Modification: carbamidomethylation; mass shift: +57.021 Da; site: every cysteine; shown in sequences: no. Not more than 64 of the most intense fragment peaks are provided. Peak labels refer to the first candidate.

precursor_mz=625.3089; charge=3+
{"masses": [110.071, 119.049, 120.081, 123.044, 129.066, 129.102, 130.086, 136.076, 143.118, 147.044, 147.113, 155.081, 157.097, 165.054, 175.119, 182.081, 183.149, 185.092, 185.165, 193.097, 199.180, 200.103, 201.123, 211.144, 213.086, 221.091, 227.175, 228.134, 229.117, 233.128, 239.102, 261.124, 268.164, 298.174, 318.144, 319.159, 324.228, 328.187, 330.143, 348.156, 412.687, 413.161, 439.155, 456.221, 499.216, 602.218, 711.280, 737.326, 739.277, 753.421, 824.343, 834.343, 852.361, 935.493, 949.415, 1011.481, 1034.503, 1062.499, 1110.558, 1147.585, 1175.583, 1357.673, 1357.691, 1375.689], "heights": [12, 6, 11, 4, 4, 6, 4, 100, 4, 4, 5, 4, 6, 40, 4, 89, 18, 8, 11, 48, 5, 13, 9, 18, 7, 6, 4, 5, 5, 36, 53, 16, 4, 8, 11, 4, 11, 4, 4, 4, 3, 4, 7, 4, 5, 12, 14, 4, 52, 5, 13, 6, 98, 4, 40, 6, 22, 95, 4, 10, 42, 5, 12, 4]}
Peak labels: y(1) 182.08, y(2) 239.10, y(4) 499.22, b(4) 439.16, b(5) 602.22, b(6) 739.28, b(7) 852.36, b(8) 949.42, b(9) 1062.50, b(10) 1175.58, b(12) 1375.69, y(2)-H2O 221.09, b(7)-H2O 834.34, b(12)-H2O 1357.69, a(6) 711.28, a(9) 1034.50, a(10) 1147.59, internal SP-CO 157.10, internal IP-CO 183.15, internal SP 185.09, internal LL-CO 199.18, internal LS 201.12, internal IP 211.14, internal LL 227.18, internal PY-CO 233.13, internal PY 261.12, internal LSP 298.17, internal PYG 318.14, internal IPL 324.23, internal SPY-H2O 330.14, internal SPY 348.16, immonium H 110.07, immonium Y 136.08
Top hit: DGEHYHIPLLLSPYGY, 0.99
Calculated monoisotopic mass: 1872.9046 Da
Precursor error: +0.1 ppm
Explained intensity: 77%
Source protein: 5-hydroxyisourate hydrolase (LOC118279254, A0A2H1VGT7)
Species: Spodoptera frugiperda
Neutral mass: 1872.905 Da

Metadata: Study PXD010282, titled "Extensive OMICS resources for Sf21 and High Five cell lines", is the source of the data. The study covers Spodoptera frugiperda and Trichoplusia ni. Enzyme: trypsin. Fragment m/z values are singly charged equivalents where a charge could be assigned, and as recorded otherwise.